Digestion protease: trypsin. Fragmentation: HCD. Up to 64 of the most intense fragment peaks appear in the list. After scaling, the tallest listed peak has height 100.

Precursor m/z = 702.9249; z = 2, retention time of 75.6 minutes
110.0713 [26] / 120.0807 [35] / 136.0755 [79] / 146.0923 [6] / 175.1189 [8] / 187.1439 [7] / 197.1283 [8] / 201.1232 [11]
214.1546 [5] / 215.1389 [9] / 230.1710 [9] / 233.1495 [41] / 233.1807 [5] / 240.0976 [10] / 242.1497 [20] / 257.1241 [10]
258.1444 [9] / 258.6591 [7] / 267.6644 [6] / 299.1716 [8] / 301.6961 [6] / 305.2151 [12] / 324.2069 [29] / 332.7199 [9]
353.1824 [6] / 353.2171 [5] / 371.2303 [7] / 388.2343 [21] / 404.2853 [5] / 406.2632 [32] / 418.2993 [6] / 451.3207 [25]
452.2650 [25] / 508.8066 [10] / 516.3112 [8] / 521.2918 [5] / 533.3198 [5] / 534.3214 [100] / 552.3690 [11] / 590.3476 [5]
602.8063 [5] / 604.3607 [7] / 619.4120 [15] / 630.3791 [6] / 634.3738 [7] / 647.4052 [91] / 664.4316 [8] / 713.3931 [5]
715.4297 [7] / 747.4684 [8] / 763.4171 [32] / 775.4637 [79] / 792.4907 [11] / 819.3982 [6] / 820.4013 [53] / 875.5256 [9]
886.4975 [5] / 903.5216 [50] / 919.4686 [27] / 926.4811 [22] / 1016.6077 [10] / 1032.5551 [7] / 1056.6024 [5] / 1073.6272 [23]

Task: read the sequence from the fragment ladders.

The 2+ precursor ion, m/z 702.9249, has neutral mass 1403.835 Da.

Reading from the N-terminal end, the b series starts at a proton (1.007):
b1 406.2632: +405.2559 = T with the terminal +304.21
b2 534.3214: +128.0582 = Q
b3 647.4052: +113.0838 = L/I
b4 775.4637: +128.0585 = Q
b5 903.5216: +128.0579 = Q
b6 1016.6077: +113.0861 = L/I
b7 1073.6272: +57.0195 = G
Subtract the last b ion from the whole peptide (MH+, less water): 313.20 = a gap, not read here

The steps fix [+304.2071]-TQLQQLG<313.20>, where a mass stands for residues that they leave open. I and L are not distinguished.

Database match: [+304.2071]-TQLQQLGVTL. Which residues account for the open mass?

The gap of 313.20 is VTL, calculated 313.200.
The peptide's calculated mass is 1403.831 Da.

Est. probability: 99%
What each peak is:
b2 534.3214
b3 647.4052
b4 775.4637
b5 903.5216
y2 233.1495
b1 406.2632
b7 1073.6272
internal QL 242.1497
a3 619.4120
whole tag 305.2151
internal VT 201.1232
b6 1016.6077
internal QQ 257.1241
internal GVT 258.1444
a5 875.5256
y2-H2O 215.1389
a4 747.4684
b2-H2O 516.3112
internal QLG 299.1716
y4-H2O 371.2303
y6 630.3791
b5-NH3 886.4975
internal QL-CO 214.1546
b7-NH3 1056.6024